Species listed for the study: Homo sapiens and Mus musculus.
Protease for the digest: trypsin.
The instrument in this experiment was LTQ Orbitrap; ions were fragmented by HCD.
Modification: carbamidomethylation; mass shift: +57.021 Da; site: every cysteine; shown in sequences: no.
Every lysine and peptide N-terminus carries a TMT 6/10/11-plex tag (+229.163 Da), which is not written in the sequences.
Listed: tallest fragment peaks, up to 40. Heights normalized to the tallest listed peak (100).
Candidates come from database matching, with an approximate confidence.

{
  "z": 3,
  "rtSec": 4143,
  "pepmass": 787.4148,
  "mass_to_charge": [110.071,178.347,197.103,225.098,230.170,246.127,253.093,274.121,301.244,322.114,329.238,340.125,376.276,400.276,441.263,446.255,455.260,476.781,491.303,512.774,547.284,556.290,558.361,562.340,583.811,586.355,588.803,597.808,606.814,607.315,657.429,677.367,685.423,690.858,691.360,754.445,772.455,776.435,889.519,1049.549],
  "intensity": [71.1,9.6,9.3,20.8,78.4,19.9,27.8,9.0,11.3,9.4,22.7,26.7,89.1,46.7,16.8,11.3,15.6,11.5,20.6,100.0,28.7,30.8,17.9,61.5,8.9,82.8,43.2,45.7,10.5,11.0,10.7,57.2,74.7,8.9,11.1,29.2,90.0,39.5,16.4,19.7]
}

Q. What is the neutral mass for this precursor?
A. 2359.223 Da, found by subtracting 1.00728 from the m/z and multiplying the difference by 3.

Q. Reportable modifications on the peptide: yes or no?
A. The answer is no.

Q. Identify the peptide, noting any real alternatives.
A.
* VAWVSHDSTVCLVDADK (0.99)

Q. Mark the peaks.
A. y1 (376.276), y2 (491.303), y3 (562.340), y4 (677.367), y5 (776.435), y6 (889.519), y7 (1049.549), b1 (329.238), b2 (400.276), b3 (586.355), b4 (685.423), b5 (772.455), b6 2+ (455.260), b7 2+ (512.774), b8 2+ (556.290), b9 2+ (606.814), b5-H2O (754.445), b6-H2O 2+ (446.255), b8-H2O 2+ (547.284), b9-H2O 2+ (597.808), a1 (301.244), a3 (558.361), a4 (657.429), internal SH-CO (197.103), internal SH (225.098), internal CL-CO (246.127), internal HD (253.093), internal CL (274.121), internal SHD-H2O (322.114), internal SHD (340.125), imm(H) (110.071), intact tag (230.170), b9 2+ M+1 (607.315)